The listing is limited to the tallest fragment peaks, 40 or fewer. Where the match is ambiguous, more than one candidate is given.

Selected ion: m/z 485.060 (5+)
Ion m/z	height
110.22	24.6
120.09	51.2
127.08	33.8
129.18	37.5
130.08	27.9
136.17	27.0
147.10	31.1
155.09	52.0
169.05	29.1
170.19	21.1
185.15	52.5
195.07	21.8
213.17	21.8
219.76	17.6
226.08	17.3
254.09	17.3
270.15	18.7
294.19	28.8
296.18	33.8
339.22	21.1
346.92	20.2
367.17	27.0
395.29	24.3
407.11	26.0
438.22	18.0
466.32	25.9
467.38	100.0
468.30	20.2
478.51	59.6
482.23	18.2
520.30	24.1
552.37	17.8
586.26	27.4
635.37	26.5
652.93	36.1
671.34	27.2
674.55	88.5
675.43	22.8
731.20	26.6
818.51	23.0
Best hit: VLGPVAETGHLPGTHHFYITFK
Confidence: 99%
Also possible: none
Calculated mass: 2420.2641 Da; Share of listed intensity explained: 58%; Bond coverage: 12 of 21; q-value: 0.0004; Protein match: Stringent starvation protein B (HKX05_08540, A0A147I6I7); Residues: 27-48; Residues the ladder does not order: V1-L2, A6-T8, G9-L11, P12-H15, Y18-I19
Ions assigned:
  110.22 imm H
  120.09 imm F
  129.18 y1-H2O
  136.17 imm Y
  147.10 y1
  185.15 a2
  195.07 b2-H2O
  213.17 b2
  270.15 b3
  294.19 y2
  339.22 a4
  367.17 b4
  395.29 y3
  466.32 b5
  478.51 y7²⁺
  552.37 y14³⁺
  586.26 b12²⁺ or y15³⁺
  652.93 y17³⁺
  671.34 y5
  674.55 y11²⁺
  731.20 y12²⁺ or y20-H2O³⁺
  818.51 y6

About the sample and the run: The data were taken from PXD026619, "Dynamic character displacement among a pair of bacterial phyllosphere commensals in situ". Species listed for the study: Rhizobium sp. Leaf68 and Sphingomonas sp. Leaf257. Digestion enzyme: trypsin. The measurements used Orbitrap Fusion as the mass spectrometer and HCD for fragmentation. Fragment m/z values are accurate only to about 0.5.